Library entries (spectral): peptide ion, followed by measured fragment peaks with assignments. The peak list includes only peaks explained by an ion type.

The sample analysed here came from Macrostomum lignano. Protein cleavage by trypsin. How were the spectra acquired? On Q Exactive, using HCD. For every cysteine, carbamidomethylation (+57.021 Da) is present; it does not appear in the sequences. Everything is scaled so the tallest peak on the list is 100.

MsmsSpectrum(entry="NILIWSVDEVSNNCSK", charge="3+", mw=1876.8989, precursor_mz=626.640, peak_mz=[102.0553,129.1023,130.0864,147.1127,159.0917,159.1123,187.1078,199.1804,200.1394,202.0822,215.1026,217.0821,227.1752,228.1341,234.1445,245.0767,256.1079,274.1184,300.1703,302.1346,313.2230,316.1249,341.2181,344.1442,394.1751,454.3019,488.2148,508.2185,622.2633,692.2649,709.2932,808.3622,1052.4308], RelativeIntensity=[14,7,4,6,33,10,6,14,100,6,5,11,10,39,9,19,4,4,5,5,5,4,48,5,11,13,4,12,14,5,52,12,8], assignment=["imm E","y1-H2O","y1-NH3","y1","imm W","internal SV-CO","internal SV","internal IL-CO","a2","internal SN","internal VD","internal DE-CO","internal IL","b2","y2","internal DE","internal WS-H2O","internal WS","internal IW","internal SVD","a3","internal SNN","b3","internal VDE","y3","b4","internal WSVD","y4","y5","y6-NH3","y6","y7","y9"])
ID confidence: 0.99

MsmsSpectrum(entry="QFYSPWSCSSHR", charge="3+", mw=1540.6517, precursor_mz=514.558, peak_mz=[101.0713,110.0715,120.0809,133.0431,136.0757,158.0923,159.0915,175.1189,486.2415,508.2185,508.7218,646.2722,733.3035,919.3840], RelativeIntensity=[76,23,92,12,100,12,43,62,16,14,16,19,45,19], assignment=["a1","imm H","imm F","imm C(cam)","imm Y","y1-NH3","imm W","y1","y4","b4-H2O","y8++","y5","y6","y7"])
ID confidence: 0.99